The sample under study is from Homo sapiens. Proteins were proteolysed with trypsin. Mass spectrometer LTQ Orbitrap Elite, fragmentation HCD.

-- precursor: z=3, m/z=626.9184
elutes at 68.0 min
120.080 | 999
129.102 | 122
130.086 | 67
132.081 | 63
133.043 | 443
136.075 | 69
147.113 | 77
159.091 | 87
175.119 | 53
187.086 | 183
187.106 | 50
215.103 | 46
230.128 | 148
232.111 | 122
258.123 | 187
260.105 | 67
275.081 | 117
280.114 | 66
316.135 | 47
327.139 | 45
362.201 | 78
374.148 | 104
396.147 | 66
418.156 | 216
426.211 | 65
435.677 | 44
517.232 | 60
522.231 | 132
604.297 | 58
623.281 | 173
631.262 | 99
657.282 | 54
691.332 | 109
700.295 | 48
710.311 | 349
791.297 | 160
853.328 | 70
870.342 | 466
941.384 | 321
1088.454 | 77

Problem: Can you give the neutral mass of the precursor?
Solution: The m/z less the proton mass (1.00728), all multiplied by 3, is 1877.733 Da.

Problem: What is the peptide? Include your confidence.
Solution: AWC[Carbamidomethyl]VNC[Carbamidomethyl]FAC[Carbamidomethyl]STC[Carbamidomethyl]NTK
How sure: 99%

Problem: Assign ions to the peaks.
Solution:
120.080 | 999 imm. F
129.102 | 122 y(1)-H2O
130.086 | 67 y(1)-NH3
132.081 | 63 unassigned
133.043 | 443 imm. C(cam)
136.075 | 69 unassigned
147.113 | 77 y(1)
159.091 | 87 imm. W
175.119 | 53 unassigned
187.086 | 183 unassigned
187.106 | 50 unassigned
215.103 | 46 unassigned
230.128 | 148 a(2)
232.111 | 122 int. C[Carbamidomethyl]V-CO
258.123 | 187 b(2)
260.105 | 67 int. C[Carbamidomethyl]V
275.081 | 117 int. NC[Carbamidomethyl]
280.114 | 66 unassigned
316.135 | 47 unassigned
327.139 | 45 unassigned
362.201 | 78 y(3)
374.148 | 104 int. C[Carbamidomethyl]VN
396.147 | 66 unassigned
418.156 | 216 b(3)
426.211 | 65 unassigned
435.677 | 44 y(7)^2
517.232 | 60 b(4)
522.231 | 132 y(4)
604.297 | 58 unassigned
623.281 | 173 y(5)
631.262 | 99 b(5)
657.282 | 54 unassigned
691.332 | 109 unassigned
700.295 | 48 unassigned
710.311 | 349 y(6)
791.297 | 160 b(6)
853.328 | 70 y(7)-NH3
870.342 | 466 y(7)
941.384 | 321 y(8)
1088.454 | 77 y(9)

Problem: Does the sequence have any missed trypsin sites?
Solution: No missed cleavages.

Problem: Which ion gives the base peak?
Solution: The signal at m/z 120.080 corresponds to imm. F, namely the immonium ion of phenylalanine.